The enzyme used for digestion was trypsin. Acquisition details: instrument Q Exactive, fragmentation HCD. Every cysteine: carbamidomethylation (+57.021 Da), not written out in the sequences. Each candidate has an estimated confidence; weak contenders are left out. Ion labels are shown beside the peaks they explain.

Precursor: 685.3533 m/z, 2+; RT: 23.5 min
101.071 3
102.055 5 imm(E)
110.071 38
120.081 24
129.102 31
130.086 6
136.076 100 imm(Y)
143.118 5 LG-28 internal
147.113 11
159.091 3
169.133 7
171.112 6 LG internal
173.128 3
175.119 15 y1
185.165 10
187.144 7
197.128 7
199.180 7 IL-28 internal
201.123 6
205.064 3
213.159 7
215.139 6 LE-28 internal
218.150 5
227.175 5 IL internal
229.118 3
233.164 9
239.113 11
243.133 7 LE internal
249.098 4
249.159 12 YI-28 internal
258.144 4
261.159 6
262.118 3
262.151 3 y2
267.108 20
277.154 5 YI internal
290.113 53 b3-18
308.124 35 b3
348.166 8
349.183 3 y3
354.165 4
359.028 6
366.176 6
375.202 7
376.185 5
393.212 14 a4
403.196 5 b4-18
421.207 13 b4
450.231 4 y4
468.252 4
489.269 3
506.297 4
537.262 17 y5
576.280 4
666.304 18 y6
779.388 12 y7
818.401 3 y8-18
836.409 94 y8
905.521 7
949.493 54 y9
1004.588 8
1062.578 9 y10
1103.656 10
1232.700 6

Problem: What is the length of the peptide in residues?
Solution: It has 13 residues.

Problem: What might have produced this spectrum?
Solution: GSYILGLESTSSR
Estimated probability: 0.99
Probably co-isolated: HEVVAFINVVSR (2+), giving 267.11: b2, 366.18: b3, 905.52: y8, 1004.59: y9, 1103.66: y10, 1232.70: y11